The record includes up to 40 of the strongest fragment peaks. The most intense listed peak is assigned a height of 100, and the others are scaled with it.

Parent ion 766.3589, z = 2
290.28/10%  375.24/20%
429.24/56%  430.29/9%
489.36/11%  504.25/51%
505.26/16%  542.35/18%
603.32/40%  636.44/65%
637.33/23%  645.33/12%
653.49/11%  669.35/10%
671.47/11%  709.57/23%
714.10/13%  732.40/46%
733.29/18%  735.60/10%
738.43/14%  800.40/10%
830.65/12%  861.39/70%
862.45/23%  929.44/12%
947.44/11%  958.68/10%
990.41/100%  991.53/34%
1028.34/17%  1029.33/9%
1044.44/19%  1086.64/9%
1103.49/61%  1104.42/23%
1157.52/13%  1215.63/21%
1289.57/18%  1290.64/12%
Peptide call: IEE[+57.0215]LEEEVEAER [0.80]
Fragment assignments: y8 at 990.41, y7 at 861.39, y10-H2O++ at 636.44, y9 at 1103.49, b3 at 429.24, y4 at 504.25, y6 at 732.40, y5 at 603.32, y8 M+1 at 991.53, y7 M+1 at 862.45, y9 M+1 at 1104.42, y3 at 375.24, b4 at 542.35, y6 M+1 at 733.29, y10 at 1289.57, b8 at 1028.34, y4 M+1 at 505.26, b9 at 1157.52, y10 M+1 at 1290.64, b7 at 929.44, y10++ at 645.33, b5 at 671.47, b6 at 800.40, b8 M+1 at 1029.33, b3 M+1 at 430.29

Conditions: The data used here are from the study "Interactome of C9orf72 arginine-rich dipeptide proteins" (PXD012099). Species: Drosophila melanogaster. Sample conditions: material: brain (adult neurons); genotype: elavGS-driven polyPR (90-100 repeats) with GSTAP tag; treatment: bait: polyPR; extract: tandem affinity purification (GSTAP). Digested with trypsin. Instrument: LTQ Orbitrap Velos (fragmentation by CID). Fragment masses are of low resolution, good to about 0.5 m/z.